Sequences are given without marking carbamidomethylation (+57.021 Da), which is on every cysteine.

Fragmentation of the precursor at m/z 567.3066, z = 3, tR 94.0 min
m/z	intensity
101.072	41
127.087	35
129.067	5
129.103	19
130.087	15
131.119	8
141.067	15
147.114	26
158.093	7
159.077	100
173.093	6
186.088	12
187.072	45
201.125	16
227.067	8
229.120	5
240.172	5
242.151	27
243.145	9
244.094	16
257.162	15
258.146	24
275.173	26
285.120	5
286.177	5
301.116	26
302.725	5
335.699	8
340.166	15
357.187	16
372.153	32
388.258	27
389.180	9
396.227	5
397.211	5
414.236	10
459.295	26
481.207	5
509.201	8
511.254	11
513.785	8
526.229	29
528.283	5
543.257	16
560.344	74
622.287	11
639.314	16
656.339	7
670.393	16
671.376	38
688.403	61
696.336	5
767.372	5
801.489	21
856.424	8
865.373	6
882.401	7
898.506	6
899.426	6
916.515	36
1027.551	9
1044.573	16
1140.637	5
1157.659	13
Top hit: DANAK[Carbamyl]LQDLQTALQK
Assignment confidence: good
Error: +4.6 ppm
Source protein: Keratin, type II cytoskeletal 2 oral (KRT76, Q01546)
Taxon: Homo sapiens
Residues whose order the peaks leave open: D1-A2
Interpreted peaks: Imm-Q (101.072) | y(1)-H2O (129.103) | y(1)-NH3 (130.087) | y(1) (147.114) | int. AN-CO (158.093) | a(2) (159.077) | int. TA (173.093) | int. AN (186.088) | b(2) (187.072) | int. DL-CO (201.125) | int. DL (229.120) | int. LQ (242.151) | int. AK[Carbamyl] (243.145) | int. QD (244.094) | y(2)-H2O (257.162) | y(2)-NH3 (258.146) | y(2) (275.173) | int. TAL (286.177) | b(3) (301.116) | y(6)-H2O²⁺ (335.699) | int. NAK[Carbamyl] (357.187) | b(4) (372.153) | y(3) (388.258) | int. LQTA (414.236) | y(4) (459.295) | y(9)-H2O²⁺ (513.785) | b(5)-NH3 (526.229) | int. K[Carbamyl]LQD (528.283) | b(5) (543.257) | y(5) (560.344) | b(6)-NH3 (639.314) | b(6) (656.339) | y(6)-H2O (670.393) | y(6)-NH3 (671.376) | y(6) (688.403) | b(7)-NH3 (767.372) | y(7) (801.489) | b(8)-NH3 (882.401) | y(8)-H2O (898.506) | b(8) (899.426) | y(8) (916.515) | y(9)-NH3 (1027.551) | y(9) (1044.573) | y(10)-NH3 (1140.637) | y(10) (1157.659)

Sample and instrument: The biological material was derived from Homo sapiens. Experimental condition: material: saliva; clinical group: healthy; fraction: 4. Proteins were subjected to digestion with trypsin. The fragmentation method was HCD.